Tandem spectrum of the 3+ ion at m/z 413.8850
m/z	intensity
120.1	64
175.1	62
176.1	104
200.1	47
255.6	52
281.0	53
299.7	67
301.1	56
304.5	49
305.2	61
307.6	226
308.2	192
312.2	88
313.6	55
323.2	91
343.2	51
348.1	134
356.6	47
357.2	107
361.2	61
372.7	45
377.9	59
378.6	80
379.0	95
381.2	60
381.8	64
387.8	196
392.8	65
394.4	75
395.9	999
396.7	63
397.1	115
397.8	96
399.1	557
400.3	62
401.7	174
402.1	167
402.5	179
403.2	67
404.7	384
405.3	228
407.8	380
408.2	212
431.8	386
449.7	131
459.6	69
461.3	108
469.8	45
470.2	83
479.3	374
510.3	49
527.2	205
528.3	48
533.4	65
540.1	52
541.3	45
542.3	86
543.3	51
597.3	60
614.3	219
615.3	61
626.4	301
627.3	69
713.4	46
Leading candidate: [TMTpro]-SSFSQSHR (0.99)
Modified residues: a TMTpro tag on the N-terminus; Molecular formula: C46[13C]7H83N15[15N]2O17; Monoisotopic mass: 1238.6328 Da; Protein match: DUF5667 domain-containing protein (KY5_4535c, A0A291QDM1); Position in protein: 240-247; Species: Streptomyces formicae
Fragment ions: imm F at 120.1, y1 at 175.1, y5++ at 307.6, y2 at 312.2, b4++ at 357.2, y3 at 399.1, y3 M+1 at 400.3, prec-H2O+++ at 407.8, b2-H2O at 461.3, b2 at 479.3, y4 at 527.2, y4 M+1 at 528.3, b7++ at 533.4, y5 at 614.3, y5 M+1 at 615.3, b3 at 626.4, b3 M+1 at 627.3, b4 at 713.4

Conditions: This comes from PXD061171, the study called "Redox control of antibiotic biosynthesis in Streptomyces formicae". Species of origin: Streptomyces formicae. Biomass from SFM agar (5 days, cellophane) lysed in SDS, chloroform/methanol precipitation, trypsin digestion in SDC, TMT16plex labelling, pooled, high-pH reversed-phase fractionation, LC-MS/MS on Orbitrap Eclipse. Sample conditions: material: whole-cell biomass; medium: SFM agar; time: 5 days growth. The proteins had been digested by trypsin. The fragmentation method was CID, and the measurements were made on Orbitrap Eclipse. Fragment masses are of low resolution, good to about 0.5 m/z.